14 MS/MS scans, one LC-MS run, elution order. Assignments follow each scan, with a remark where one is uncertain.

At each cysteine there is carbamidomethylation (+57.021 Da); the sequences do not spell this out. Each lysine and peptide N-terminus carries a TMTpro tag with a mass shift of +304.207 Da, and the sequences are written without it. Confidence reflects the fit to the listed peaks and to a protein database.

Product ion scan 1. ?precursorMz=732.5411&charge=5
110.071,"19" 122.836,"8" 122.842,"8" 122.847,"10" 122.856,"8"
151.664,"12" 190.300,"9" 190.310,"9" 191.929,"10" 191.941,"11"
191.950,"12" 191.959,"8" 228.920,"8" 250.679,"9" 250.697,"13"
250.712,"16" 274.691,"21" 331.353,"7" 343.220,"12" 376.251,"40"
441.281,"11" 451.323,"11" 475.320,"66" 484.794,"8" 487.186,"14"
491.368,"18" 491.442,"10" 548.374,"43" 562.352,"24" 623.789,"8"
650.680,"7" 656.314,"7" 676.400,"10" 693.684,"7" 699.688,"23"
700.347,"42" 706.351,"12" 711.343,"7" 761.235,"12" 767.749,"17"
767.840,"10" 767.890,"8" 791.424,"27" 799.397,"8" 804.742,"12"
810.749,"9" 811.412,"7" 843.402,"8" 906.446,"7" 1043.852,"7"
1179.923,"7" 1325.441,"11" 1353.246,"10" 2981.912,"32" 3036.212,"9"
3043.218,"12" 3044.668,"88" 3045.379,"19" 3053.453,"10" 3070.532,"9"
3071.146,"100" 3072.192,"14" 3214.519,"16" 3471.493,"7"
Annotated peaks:
mz,ion
451.323,y1 +K
548.374,y2 +P
274.691,y2++
343.220,y3++ +H
441.281,y5++ +PV
484.794,y6++ +S
656.314,y13+++
376.251,b1 +A
475.320,b2 +V
562.352,b3 +S
676.400,b4 +N
791.424,b5 +D
110.071,imm H
Peptide: AVSNDNEDTNGDGVHEIT[Phospho]S[Phospho]RDSPVHPK
ID confidence: very low
Could also be: AVSNDNEDTNGDGVHEITS[Phospho]RDS[Phospho]PVHPK - very low; AVSNDNEDT[Phospho]NGDGVHEITS[Phospho]RDSPVHPK - very low; AVSNDNEDTNGDGVHEIT[Phospho]SRDS[Phospho]PVHPK - very low
Positional isomers that this scan does not fully resolve.

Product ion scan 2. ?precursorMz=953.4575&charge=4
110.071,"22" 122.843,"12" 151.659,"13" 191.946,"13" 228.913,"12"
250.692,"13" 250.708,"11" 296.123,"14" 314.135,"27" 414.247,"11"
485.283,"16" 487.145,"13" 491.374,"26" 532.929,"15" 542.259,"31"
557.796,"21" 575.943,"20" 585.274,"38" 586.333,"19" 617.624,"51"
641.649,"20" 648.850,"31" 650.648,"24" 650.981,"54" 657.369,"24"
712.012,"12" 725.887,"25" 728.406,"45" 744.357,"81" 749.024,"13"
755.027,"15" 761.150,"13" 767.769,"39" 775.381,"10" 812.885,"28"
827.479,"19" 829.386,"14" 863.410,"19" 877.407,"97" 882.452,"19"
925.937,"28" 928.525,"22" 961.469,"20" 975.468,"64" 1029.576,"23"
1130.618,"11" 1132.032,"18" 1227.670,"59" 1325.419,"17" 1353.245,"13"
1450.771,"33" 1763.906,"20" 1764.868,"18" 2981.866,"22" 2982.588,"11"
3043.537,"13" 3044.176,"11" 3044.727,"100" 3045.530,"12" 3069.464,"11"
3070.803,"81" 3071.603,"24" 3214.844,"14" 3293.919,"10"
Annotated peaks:
mz,ion
414.247,y4
485.283,y5 +A
586.333,y6 +T
657.369,y7 +A
728.406,y8 +A
827.479,y9 +V
928.525,y10 +T
1029.576,y11 +T
1130.618,y12 +T
1227.670,y13 +P
557.796,b7++
744.357,b12++
812.885,b13++ +H
542.259,b13+++
877.407,b14++ +E
585.274,b14+++
925.937,b15++ +P
617.624,b15+++
975.468,b16++ +V
650.648,b16+++
712.012,b18+++ +PS
1132.032,b19++ +E
755.027,b19+++
648.850,y14-H3PO4++
1450.771,y16-H3PO4
725.887,y16-H3PO4++
1763.906,y19-H3PO4
882.452,y19-H3PO4++
296.123,internal-PSE-H2O
314.135,internal-PSE
110.071,imm H
650.981,b16+++ iso1
Peptide: SRPPEQDGSGGDHEPVPSEPGS[Phospho]PTTTVAATAAAPR
ID confidence: high
Organism: Mus musculus

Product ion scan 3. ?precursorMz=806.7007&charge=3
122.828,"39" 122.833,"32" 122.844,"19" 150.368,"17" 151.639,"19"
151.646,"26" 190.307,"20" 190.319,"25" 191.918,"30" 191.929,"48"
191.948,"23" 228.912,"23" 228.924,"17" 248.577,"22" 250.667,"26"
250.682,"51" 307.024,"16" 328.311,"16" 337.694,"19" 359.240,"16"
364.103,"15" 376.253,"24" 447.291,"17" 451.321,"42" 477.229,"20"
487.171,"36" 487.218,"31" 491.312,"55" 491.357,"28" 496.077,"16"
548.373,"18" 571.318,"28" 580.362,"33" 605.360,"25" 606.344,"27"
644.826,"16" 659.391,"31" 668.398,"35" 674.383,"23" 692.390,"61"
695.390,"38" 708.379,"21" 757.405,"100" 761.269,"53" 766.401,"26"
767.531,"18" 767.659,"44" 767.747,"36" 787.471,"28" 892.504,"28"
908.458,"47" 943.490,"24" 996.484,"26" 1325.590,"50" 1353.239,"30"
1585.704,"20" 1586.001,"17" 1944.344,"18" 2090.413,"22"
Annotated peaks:
mz,ion
451.321,y1 +K
580.362,y2 +E
695.390,y3 +D
996.484,y6 +GDE
376.253,b1 +A
447.291,b2 +A
605.360,b4 +SA
692.390,b5 +S
892.504,b7 +IS
674.383,b5-H2O
787.471,b6-H2O
Peptide: AASASISS[Phospho]M[Oxidation]SEGDEDEK
ID confidence: low
Could also be: AASASISSM[Oxidation]S[Phospho]EGDEDEK - very low; AASASIS[Phospho]SM[Oxidation]SEGDEDEK - very low
Positional isomers that this scan does not fully resolve.
Organism: Mus musculus

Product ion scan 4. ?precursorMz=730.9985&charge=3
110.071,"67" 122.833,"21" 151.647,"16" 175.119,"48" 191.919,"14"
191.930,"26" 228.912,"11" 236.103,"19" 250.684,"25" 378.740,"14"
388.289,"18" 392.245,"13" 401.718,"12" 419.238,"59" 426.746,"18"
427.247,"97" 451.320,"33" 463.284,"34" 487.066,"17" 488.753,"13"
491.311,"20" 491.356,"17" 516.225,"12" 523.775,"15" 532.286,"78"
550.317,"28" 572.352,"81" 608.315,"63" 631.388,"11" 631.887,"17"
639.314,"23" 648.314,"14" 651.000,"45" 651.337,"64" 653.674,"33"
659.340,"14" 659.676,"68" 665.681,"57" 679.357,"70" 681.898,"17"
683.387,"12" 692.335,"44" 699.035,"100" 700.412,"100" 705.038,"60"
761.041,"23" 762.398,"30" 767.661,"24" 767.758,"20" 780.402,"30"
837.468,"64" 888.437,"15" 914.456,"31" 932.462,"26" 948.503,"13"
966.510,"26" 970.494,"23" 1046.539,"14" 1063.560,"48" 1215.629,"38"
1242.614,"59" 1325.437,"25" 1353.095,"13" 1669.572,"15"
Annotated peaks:
mz,ion
175.119,y1 +R
572.352,y6
700.412,y7 +Q
837.468,y8 +H
419.238,y8++
966.510,y9 +E
1063.560,y10 +P
532.286,y10++
392.245,b1 +S
463.284,b2 +A
550.317,b3 +S
679.357,b4 +E
780.402,b5 +T
683.387,y7-NH3
948.503,y9-H2O
1046.539,y10-NH3
523.775,y10-NH3++
762.398,b5-H2O
110.071,imm H
Peptide: SASETS[Phospho]T[Phospho]PEHQGGGLLR
ID confidence: medium
Could also be: SASET[Phospho]ST[Phospho]PEHQGGGLLR - very low; SASET[Phospho]S[Phospho]TPEHQGGGLLR - very low
Positional isomers that this scan does not fully resolve.
Organism: Mus musculus

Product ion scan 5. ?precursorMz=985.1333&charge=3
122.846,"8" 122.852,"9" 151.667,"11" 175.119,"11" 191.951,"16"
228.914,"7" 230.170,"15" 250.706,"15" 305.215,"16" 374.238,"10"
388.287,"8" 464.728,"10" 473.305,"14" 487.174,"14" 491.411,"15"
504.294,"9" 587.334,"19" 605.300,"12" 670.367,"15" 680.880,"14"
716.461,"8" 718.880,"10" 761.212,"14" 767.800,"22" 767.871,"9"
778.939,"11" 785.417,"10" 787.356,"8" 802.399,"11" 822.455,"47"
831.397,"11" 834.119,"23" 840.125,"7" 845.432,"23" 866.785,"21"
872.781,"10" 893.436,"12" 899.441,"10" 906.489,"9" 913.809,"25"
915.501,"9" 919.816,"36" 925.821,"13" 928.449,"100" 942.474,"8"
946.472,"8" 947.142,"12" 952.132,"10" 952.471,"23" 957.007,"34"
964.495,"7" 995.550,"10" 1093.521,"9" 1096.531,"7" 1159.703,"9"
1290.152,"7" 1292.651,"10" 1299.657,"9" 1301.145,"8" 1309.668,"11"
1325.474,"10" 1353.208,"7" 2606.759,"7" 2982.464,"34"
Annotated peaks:
mz,ion
175.119,y1 +R
605.300,y7
831.397,y9 +PE
928.449,y10 +P
464.728,y10++
680.880,y11++ +K
778.939,y13++ +PV
822.455,y14++ +S
957.007,y17++ +PGD
787.356,b4
473.305,b2-H3PO4
964.495,b13-H3PO4++
952.471,p-H3PO4+++
716.461,internal-SPVK
305.215,cleaved tag
Peptide: S[Phospho]VSESS[Phospho]PGDSPVKPPEGSSGAAR
ID confidence: medium
Could also be: S[Phospho]VSES[Phospho]SPGDSPVKPPEGSSGAAR - very low; SVS[Phospho]ESS[Phospho]PGDSPVKPPEGSSGAAR - very low
Positional isomers that this scan does not fully resolve.
Organism: Mus musculus

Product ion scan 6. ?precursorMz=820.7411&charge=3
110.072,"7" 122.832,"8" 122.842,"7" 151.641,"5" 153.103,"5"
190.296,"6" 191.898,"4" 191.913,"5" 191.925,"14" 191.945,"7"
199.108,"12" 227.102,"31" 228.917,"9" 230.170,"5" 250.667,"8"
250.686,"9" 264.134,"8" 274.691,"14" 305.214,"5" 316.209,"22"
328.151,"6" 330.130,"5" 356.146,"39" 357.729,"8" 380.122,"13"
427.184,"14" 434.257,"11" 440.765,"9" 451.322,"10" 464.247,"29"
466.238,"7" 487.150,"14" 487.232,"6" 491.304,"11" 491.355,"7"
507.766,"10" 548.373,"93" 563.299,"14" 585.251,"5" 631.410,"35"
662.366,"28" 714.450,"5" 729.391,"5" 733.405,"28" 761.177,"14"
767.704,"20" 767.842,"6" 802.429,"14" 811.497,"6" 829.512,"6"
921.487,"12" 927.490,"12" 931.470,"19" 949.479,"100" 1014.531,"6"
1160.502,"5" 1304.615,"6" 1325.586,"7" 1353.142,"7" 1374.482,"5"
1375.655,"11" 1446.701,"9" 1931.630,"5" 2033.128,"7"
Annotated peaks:
mz,ion
451.322,y1 +K
548.373,y2 +P
274.691,y2++
729.391,y3 +T[Phospho]
927.490,y5 +PT
464.247,y5++
1014.531,y6 +S
507.766,y6++
434.257,b1 +E
563.299,b2 +E
662.366,b3 +V
733.405,b4 +A
949.479,b6 +SE
1304.615,b9 +PEE
1375.655,b10 +A
1446.701,b11 +A
631.410,y3-H3PO4
316.209,y3-H3PO4++
829.512,y5-H3PO4
802.429,b5-H2O
931.470,b6-H2O
921.487,a6
199.108,internal-PT
227.102,internal-EP
330.130,internal-EEA
356.146,internal-EPE
380.122,internal-PTT[Phospho]
427.184,internal-PEEA
585.251,internal-PEEAAS
305.214,cleaved tag
Peptide: EEVASEPEEAASPTT[Phospho]PK
ID confidence: high
Organism: Mus musculus

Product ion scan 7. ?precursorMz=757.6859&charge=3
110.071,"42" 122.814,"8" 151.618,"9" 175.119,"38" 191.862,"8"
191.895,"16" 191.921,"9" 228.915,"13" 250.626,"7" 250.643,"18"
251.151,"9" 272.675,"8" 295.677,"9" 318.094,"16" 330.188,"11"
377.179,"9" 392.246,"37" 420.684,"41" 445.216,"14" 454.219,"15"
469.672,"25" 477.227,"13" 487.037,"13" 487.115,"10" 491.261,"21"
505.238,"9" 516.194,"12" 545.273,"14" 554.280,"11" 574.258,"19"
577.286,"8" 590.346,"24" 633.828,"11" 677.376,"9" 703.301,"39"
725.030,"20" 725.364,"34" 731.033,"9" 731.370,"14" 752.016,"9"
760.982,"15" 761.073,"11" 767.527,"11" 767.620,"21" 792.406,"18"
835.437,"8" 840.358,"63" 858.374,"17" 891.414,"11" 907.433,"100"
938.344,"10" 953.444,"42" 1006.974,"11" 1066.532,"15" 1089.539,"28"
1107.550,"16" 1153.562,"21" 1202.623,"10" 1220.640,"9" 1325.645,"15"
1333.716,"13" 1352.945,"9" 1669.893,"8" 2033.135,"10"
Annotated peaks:
mz,ion
175.119,y1 +R
377.179,y3 +SD
505.238,y4 +Q
938.344,y7 +HES[Phospho]
469.672,y7++
392.246,b1 +S
590.346,b3 +PT
677.376,b4 +S
792.406,b5 +D
907.433,b6 +D
1107.550,b8 +IS
1220.640,b9 +L
1333.716,b10 +L
574.258,y5-H3PO4
703.301,y6-H3PO4
840.358,y7-H3PO4
420.684,y7-H3PO4++
953.444,y8-H3PO4
477.227,y8-H3PO4++
1066.532,y9-H3PO4
1153.562,y10-H3PO4
577.286,y10-H3PO4++
633.828,y11-H3PO4++
891.414,y16-H3PO4++
1089.539,b8-H2O
1202.623,b9-H2O
725.030,p-H3PO4+++
752.016,p-NH3+++
251.151,internal-LH
318.094,internal-SDD
516.194,internal-PTSDD
110.071,imm H
725.364,p-H3PO4+++ iso1
Peptide: SPTSDDISLLHES[Phospho]QSDR
ID confidence: high
Organism: Mus musculus

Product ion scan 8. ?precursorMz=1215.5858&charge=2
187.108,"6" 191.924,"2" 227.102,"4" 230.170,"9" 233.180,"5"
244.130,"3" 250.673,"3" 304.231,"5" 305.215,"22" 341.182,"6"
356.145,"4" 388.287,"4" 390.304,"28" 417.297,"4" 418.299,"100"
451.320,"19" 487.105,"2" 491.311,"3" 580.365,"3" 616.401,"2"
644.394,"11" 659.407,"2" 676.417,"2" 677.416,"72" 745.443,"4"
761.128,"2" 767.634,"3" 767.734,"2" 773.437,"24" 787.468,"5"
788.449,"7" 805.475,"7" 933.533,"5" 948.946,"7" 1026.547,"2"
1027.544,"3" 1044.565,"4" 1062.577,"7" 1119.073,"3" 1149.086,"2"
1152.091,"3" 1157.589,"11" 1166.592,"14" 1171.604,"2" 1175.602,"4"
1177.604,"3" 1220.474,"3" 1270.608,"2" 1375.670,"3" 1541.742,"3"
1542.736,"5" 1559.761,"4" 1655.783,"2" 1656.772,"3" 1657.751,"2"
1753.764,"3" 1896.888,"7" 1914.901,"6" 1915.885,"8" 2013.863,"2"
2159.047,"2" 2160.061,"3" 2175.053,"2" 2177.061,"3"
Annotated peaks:
mz,ion
451.320,y1 +K
580.365,y2 +E
677.416,y3 +P
805.475,y4 +Q
933.533,y5 +Q
1062.577,y6 +E
1177.604,y7 +D
418.299,b1 +L
644.394,b3 +PE
773.437,b4 +E
1753.764,b12
659.407,y3-H2O
787.468,y4-H2O
788.449,y4-NH3
1044.565,y6-H2O
1375.670,y9-H3PO4
1559.761,y11-H3PO4
1914.901,y14-H3PO4
1026.547,b7-H3PO4
1270.608,b9-H3PO4
1655.783,b12-H3PO4
390.304,a1
616.401,a3
745.443,a4
1166.592,p-H3PO4++
227.102,internal-PE
356.145,internal-PEE
305.215,cleaved tag
1027.544,b7-H3PO4 iso1
1656.772,b12-H3PO4 iso1
Peptide: LPEEPSS[Phospho]EDEQQPEK
ID confidence: medium
Could also be: LPEEPS[Phospho]SEDEQQPEK - very low
Positional isomers that this scan does not fully resolve.
Organism: Mus musculus

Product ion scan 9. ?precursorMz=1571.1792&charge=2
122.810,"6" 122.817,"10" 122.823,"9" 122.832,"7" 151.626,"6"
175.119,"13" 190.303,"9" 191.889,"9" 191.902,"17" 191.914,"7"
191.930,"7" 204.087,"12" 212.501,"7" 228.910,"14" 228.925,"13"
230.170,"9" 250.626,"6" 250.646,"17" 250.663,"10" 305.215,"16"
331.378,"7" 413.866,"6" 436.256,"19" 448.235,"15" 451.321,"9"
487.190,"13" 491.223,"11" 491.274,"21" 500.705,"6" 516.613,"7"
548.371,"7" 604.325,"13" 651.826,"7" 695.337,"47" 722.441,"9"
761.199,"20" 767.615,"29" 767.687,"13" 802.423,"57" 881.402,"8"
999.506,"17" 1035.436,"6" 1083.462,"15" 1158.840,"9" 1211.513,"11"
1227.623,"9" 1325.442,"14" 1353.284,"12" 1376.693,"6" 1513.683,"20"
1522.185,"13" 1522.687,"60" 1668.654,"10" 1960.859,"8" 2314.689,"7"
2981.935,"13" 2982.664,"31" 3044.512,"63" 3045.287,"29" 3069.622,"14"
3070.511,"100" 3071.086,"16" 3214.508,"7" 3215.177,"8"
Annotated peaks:
mz,ion
175.119,y1 +R
448.235,y3 +CL
604.325,y5 +GV
802.423,y7 +PT
436.256,b1 +M
695.337,b4 +GSD
881.402,b6 +GE
1083.462,b8 +SD
1211.513,b9 +Q
999.506,y9-H3PO4
1227.623,y11-H3PO4
1522.185,p-H3PO4++
305.215,cleaved tag
Peptide: MGSDGESDQASGTSSDEVQS[Phospho]PTGVCLR
ID confidence: fairly high
Organism: Mus musculus

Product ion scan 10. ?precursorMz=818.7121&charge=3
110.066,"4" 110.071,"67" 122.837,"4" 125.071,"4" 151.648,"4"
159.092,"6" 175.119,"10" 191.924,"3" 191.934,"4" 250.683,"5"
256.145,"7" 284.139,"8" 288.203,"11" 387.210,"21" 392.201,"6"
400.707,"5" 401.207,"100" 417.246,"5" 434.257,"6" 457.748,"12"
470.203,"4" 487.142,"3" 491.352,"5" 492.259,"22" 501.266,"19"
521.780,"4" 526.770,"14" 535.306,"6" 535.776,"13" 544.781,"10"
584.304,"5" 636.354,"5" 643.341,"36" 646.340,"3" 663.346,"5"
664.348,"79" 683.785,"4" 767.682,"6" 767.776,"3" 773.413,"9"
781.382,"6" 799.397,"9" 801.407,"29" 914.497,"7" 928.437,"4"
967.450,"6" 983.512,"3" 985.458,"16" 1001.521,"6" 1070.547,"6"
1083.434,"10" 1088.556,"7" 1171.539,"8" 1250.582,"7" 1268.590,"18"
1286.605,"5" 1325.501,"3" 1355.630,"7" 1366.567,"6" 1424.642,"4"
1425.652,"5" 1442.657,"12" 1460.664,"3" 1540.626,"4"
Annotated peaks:
mz,ion
175.119,y1 +R
288.203,y2 +L
417.246,y3 +E
643.341,y5 +PE
1083.434,y9
1366.567,y11 +PW
683.785,y11++
1540.626,y13 +SS
434.257,b1 +E
535.306,b2 +T
664.348,b3 +E
801.407,b4 +H
401.207,b4++
914.497,b5 +I
457.748,b5++
1001.521,b6 +S
501.266,b6++
1088.556,b7 +S
544.781,b7++
799.397,y7-H3PO4
928.437,y8-H3PO4
985.458,y9-H3PO4
1171.539,y10-H3PO4
1268.590,y11-H3PO4
1355.630,y12-H3PO4
1442.657,y13-H3PO4
646.340,b3-H2O
392.201,b4-H2O++
983.512,b6-H2O
492.259,b6-H2O++
1070.547,b7-H2O
535.776,b7-H2O++
584.304,b8-H2O++
636.354,a3
773.413,a4
256.145,internal-PW-CO
284.139,internal-PW
470.203,internal-PWGE
110.071,imm H
159.092,imm W
Peptide: ETEHISSPWGESS[Phospho]PEELR
ID confidence: fairly high
Could also be: ETEHISSPWGES[Phospho]SPEELR - very low
Positional isomers that this scan does not fully resolve.
Organism: Mus musculus

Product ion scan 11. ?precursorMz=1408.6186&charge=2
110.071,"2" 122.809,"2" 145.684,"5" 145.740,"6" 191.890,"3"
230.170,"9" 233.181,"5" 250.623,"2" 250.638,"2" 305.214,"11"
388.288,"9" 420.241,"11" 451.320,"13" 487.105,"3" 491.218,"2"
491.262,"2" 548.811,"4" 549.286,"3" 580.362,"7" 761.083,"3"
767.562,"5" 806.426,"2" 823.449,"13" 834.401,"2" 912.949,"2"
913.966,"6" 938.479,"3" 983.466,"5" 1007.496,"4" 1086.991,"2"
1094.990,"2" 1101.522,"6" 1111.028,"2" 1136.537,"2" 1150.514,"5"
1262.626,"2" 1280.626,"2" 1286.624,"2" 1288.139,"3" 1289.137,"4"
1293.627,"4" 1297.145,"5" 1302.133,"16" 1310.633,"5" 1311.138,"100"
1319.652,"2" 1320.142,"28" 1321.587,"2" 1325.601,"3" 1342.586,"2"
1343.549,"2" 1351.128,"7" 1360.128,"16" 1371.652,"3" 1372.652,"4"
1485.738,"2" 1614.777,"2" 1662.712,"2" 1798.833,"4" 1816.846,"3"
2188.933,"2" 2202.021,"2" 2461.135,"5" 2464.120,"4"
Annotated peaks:
mz,ion
451.320,y1 +K
580.362,y2 +E
823.449,y4 +NE
938.479,y5 +D
420.241,b1 +D
549.286,b2 +E
983.466,b6
806.426,y4-NH3
1007.496,y6-H3PO4
1136.537,y7-H3PO4
1371.652,b9-H3PO4
305.214,cleaved tag
1372.652,b9-H3PO4 iso1
Peptide: DETFGEYRS[Phospho]LES[Phospho]DNEEK
ID confidence: fairly high
Could also be: DETFGEY[Phospho]RSLES[Phospho]DNEEK - very low
Positional isomers that this scan does not fully resolve.
Organism: Mus musculus

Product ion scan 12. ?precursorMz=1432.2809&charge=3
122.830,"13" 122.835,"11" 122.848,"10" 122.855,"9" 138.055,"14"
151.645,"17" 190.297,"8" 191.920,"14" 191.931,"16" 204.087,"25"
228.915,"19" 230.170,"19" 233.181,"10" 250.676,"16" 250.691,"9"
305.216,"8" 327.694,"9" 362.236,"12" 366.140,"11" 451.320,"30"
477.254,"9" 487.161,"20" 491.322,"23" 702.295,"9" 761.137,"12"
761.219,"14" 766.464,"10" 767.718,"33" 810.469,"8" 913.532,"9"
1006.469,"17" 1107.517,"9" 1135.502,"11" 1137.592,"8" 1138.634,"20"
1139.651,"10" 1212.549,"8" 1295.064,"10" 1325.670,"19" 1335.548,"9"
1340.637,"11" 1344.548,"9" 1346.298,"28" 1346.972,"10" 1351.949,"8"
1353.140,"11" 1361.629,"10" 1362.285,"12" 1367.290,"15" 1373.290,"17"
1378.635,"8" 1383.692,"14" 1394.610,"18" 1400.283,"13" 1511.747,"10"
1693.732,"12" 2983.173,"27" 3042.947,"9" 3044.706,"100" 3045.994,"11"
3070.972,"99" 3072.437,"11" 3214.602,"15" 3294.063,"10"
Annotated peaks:
mz,ion
451.320,y1 +K
766.464,y4 +ESV
913.532,y5 +F
1138.634,y7 +PQ
362.236,b1 +G
305.216,cleaved tag
Peptide: GPS[Phospho]SQEDESGGLEDS[Phospho]PDRGACSTPEM[Oxidation]PQFESVK
ID confidence: very low
Could also be: GPSS[Phospho]QEDESGGLEDS[Phospho]PDRGACSTPEM[Oxidation]PQFESVK - very low; GPS[Phospho]S[Phospho]QEDESGGLEDSPDRGACSTPEM[Oxidation]PQFESVK - very low; GPS[Phospho]SQEDESGGLEDSPDRGACST[Phospho]PEM[Oxidation]PQFESVK - very low
Positional isomers that this scan does not fully resolve.

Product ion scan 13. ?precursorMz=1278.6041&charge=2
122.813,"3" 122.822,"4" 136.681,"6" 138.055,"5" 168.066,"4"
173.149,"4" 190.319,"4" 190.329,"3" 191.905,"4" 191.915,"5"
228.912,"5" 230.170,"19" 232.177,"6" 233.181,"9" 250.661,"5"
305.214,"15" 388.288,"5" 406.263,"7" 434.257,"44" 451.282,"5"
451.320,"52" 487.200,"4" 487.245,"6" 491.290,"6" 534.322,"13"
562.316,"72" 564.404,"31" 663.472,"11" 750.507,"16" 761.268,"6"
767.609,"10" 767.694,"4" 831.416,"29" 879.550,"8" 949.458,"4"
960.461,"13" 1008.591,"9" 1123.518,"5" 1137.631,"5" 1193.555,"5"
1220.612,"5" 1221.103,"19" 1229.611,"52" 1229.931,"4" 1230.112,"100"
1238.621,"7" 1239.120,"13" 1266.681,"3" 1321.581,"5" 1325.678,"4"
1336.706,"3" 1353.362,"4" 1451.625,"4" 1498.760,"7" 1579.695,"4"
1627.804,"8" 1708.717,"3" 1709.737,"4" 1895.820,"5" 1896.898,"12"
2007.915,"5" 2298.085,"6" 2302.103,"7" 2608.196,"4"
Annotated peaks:
mz,ion
451.320,y1 +K
564.404,y2 +L
663.472,y3 +V
750.507,y4 +S
879.550,y5 +E
1008.591,y6 +E
1137.631,y7 +E
1266.681,y8 +E
434.257,b1 +E
562.316,b2 +Q
831.416,b5 +PGD
960.461,b6 +E
1123.518,b7 +Y
1498.760,y10-H3PO4
1627.804,y11-H3PO4
1896.898,y14-H3PO4
1321.581,b9-H3PO4
1708.717,b12-H3PO4
2007.915,b15-H3PO4
406.263,a1
534.322,a2
1229.611,p-H3PO4++
305.214,cleaved tag
1230.112,p-H3PO4++ iso1
Peptide: EQPGDEYS[Phospho]EEEESVLK
ID confidence: high
Organism: Mus musculus

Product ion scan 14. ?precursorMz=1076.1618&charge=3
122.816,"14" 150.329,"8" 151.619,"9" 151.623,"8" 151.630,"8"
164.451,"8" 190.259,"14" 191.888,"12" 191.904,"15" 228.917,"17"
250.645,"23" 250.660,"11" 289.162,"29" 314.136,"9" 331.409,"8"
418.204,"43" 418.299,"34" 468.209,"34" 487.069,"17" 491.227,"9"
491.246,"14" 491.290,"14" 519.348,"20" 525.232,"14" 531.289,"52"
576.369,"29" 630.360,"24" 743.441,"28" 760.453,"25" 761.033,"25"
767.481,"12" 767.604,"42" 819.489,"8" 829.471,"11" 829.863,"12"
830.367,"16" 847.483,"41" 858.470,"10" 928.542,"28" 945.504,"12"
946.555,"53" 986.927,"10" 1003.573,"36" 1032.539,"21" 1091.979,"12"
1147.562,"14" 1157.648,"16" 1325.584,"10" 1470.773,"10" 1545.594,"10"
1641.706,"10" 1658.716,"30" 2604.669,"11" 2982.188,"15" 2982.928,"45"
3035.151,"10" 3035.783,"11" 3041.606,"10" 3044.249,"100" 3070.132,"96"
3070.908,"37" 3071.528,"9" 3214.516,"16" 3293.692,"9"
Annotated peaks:
mz,ion
289.162,y2 +NR
418.204,y3 +E
531.289,y4 +I
630.360,y5 +V
743.441,y6 +L
858.470,y7 +D
945.504,y8 +S
1032.539,y9 +S
1147.562,y10 +D
418.299,b1 +L
519.348,b2 +T
576.369,b3 +G
760.453,b5 +PS
847.483,b6 +S
946.555,b7 +V
1003.573,b8 +G
1157.648,b10 +PG
1470.773,b13 +PTD
1658.716,y15-H3PO4
829.863,y15-H3PO4++
1091.979,y21-H3PO4++
829.471,b6-H2O
928.542,b7-H2O
819.489,a6
314.136,internal-PTD
468.209,internal-PGPTD
830.367,y15-H3PO4++ iso1
Peptide: LTGPSSVGPGPTDPDS[Phospho]DDDSSDLVIENR
ID confidence: high
Organism: Mus musculus

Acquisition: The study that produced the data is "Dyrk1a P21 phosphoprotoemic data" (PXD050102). The sample was taken from Mus musculus. The study characterises knock-in mice carrying a human autism-linked Dyrk1a frameshift mutation (I48K) and tests whether early chronic lithium treatment rescues their phenotypes. Whole-brain phospho-proteomes were compared between wild-type and mutant mice, vehicle- or lithium-treated, at postnatal day 21. Only two fraction runs are deposited, so each run likely holds several conditions. Sample details: material: whole brain; time: postnatal day 21; extract: phosphopeptide immunoaffinity enrichment. Proteins were proteolysed with trypsin. Instrument: Orbitrap Fusion; fragmentation: HCD.